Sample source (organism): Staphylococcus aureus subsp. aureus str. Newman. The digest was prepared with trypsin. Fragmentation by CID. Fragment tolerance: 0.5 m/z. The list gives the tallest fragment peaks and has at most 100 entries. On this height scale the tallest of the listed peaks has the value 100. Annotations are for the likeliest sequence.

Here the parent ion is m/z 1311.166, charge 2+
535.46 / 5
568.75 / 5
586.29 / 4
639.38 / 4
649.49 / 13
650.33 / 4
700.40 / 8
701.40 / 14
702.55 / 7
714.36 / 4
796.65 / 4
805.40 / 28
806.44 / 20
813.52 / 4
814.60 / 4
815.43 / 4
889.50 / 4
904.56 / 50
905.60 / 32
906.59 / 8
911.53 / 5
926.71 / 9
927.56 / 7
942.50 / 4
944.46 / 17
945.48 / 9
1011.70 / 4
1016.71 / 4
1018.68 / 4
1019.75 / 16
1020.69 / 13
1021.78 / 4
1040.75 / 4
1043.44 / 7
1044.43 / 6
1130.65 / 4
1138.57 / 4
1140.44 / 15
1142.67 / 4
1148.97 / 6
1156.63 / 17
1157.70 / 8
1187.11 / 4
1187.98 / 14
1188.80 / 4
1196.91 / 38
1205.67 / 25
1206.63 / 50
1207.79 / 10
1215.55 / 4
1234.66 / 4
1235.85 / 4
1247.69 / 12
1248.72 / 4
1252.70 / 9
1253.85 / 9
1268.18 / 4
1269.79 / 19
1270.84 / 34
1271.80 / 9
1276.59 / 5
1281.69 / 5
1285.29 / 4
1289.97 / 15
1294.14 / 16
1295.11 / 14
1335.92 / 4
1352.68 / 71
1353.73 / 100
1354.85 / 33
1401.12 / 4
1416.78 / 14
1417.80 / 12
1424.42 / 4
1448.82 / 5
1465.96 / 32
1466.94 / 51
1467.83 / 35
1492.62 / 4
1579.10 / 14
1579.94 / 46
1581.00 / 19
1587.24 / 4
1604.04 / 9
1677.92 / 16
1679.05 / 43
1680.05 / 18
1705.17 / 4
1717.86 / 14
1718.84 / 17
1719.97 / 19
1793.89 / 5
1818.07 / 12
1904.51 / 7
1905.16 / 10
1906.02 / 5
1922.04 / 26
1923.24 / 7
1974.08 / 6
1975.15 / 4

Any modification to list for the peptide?
No, none to report.

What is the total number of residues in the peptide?
24 residues in total.

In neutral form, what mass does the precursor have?
Applying (m/z − 1.00728) × 2 yields 2620.317 Da.

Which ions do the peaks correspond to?
y5: 535.46
b5: 586.29
y6: 649.49
y6 13C: 650.33
b6: 701.40
b6 13C: 702.55
y8: 805.40
y9: 904.56
y9 13C: 905.60
b8: 944.46
b8 13C: 945.48
y19(2+): 1018.68
y10: 1019.75
y10 13C: 1020.69
b9: 1043.44
b9 13C: 1044.43
b10-18: 1138.57
b10: 1156.63
b10 13C: 1157.70
y12: 1205.67
b11-17: 1252.70
b11: 1269.79
y13: 1352.68
b12: 1416.78
b12 13C: 1417.80
y14-17: 1448.82
y14: 1465.96
y16: 1677.92
b15: 1717.86
b15 13C: 1718.84

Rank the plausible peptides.
1) TELKNDQDVLIFGEDVGVNGGVFR: near certain

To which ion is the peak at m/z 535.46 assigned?
Identity of m/z 535.46: y5 - the last 5 residues (GGVFR), charge 1+.

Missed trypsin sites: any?
It contains 1, located after K4.

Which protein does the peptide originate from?
Pyruvate dehydrogenase E1 component subunit beta (pdhB, P0A0A3), residues 16 to 39; it is shared, with other genes numbering 2.